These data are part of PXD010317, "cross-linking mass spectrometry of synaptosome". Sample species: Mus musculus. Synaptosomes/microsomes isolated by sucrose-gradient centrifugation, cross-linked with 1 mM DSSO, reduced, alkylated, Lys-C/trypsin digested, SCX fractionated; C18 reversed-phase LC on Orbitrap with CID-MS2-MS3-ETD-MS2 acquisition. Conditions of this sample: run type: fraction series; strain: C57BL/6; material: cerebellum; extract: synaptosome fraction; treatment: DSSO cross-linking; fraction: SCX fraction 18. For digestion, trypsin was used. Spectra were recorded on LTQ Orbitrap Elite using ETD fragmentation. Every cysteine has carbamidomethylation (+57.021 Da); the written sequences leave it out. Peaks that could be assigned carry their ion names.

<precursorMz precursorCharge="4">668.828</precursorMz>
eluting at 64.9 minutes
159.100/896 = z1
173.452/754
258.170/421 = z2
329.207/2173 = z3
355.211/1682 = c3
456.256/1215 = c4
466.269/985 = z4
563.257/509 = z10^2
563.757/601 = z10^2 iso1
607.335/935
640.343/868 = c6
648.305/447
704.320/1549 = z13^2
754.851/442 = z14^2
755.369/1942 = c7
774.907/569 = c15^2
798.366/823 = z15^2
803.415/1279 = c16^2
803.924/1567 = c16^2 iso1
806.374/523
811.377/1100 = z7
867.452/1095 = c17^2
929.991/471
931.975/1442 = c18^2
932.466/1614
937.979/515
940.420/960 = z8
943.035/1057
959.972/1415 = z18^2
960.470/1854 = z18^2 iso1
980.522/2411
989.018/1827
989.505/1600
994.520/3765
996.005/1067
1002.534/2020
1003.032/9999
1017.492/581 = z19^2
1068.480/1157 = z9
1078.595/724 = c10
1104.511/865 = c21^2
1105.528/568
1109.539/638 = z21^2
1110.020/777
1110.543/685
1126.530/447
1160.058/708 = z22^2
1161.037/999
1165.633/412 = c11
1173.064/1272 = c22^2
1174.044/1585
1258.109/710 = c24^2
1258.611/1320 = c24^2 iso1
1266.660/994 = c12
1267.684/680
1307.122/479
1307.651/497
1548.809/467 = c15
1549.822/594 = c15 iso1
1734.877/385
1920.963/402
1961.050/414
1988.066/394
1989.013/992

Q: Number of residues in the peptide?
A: Number of residues: 25.

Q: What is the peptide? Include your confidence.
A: ISHTSPDIPLSTQPGGQENCAHAVR
Probability: 99%

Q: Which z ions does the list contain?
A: z1, z2, z3, z4, z7, z8, z9, z10, z13, z14, z15, z18, z19, z21 and z22.